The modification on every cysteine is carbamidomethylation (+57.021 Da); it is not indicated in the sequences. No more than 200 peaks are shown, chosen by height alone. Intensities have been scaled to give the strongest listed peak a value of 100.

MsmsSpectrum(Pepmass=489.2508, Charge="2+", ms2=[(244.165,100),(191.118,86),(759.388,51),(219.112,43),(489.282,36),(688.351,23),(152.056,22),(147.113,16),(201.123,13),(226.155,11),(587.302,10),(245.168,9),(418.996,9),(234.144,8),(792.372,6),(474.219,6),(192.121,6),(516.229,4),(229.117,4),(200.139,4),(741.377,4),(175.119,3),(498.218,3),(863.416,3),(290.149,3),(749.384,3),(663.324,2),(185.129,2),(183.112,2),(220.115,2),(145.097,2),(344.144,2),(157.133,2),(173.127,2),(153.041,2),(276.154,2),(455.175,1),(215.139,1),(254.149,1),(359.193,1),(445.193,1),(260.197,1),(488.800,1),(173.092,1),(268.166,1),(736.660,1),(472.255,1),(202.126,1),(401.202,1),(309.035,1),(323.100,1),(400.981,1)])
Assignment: AFATLDDPK (almost certain)
Modified residues: none; Theoretical neutral mass: 976.4866 Da; Intensity explained: 76%; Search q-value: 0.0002; Measured neutral mass: 976.487 Da; Stretches of unproven order: A1-F2
Fragment assignments:
* 147.113 = y1 +K
* 244.165 = y2 +P
* 359.193 = y3 +D
* 474.219 = y4 +D
* 587.302 = y5 +L
* 688.351 = y6 +T
* 759.388 = y7 +A
* 219.112 = b2 +AF
* 290.149 = b3 +A
* 226.155 = y2-H2O
* 741.377 = y7-H2O
* 191.118 = a2
* 145.097 = int AT-CO
* 173.092 = int AT
* 201.123 = int LD-CO
* 215.139 = int TL
* 229.117 = int LD
* 344.144 = int LDD
* 401.202 = int ATLD
* 445.193 = int TLDD
* 192.121 = a2 isotope
* 202.126 = int LD-CO isotope
* 220.115 = b2 isotope
* 245.168 = y2 isotope

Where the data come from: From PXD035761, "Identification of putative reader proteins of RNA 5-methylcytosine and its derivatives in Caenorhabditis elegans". In terms of species, the sample is from Caenorhabditis elegans. Recorded for this sample: material: whole worm lysate, RNA bait pulldown; time: gravid adult; medium: NGM plates with E. coli HB101. Digested with trypsin. Recorded on Q Exactive. Where isotope peaks gave a fragment's charge, it was converted to its singly charged m/z.